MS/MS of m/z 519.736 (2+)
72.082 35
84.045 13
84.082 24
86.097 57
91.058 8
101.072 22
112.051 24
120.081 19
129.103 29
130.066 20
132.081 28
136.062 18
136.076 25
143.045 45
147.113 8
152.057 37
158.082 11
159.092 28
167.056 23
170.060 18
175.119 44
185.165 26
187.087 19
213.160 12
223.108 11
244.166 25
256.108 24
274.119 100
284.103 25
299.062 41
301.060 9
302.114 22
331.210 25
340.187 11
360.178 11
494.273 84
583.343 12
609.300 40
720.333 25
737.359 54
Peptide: N[Deamidated]WQDYGVR
Chance of being right: 0.99
Formula: C46H63N13O15 | Monoisotopic mass: 1037.4567 Da | Share of listed intensity explained: 50% | Protein: Marginal zone B- and B1-cell-specific protein (MZB1, Q8WU39) | Protein's organism: Homo sapiens | Neutral mass: 1037.457 Da | Stretches of unproven order: N1-W2, G6-V7
Annotation: 274.119 is a2, 494.273 is y4, 737.359 is y6, 175.119 is y1, 609.300 is y5, 72.082 is immonium V, 159.092 is immonium W, 284.103 is b2-H2O, 136.076 is immonium Y, 331.210 is y3, 720.333 is y6-NH3, 302.114 is b2, 101.072 is immonium Q, 84.045 is immonium Q-NH3, 360.178 is y6-H2O^2+

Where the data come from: Derived from Homo sapiens. Recorded for this sample: material: lung tissue; clinical group: lung squamous cell carcinoma tumor; method: label-free LC-MS/MS, Q Exactive, basic reversed-phase fractionation; fraction: bRPLC fraction 05. Digest: trypsin. MS2 fragmentation method: HCD.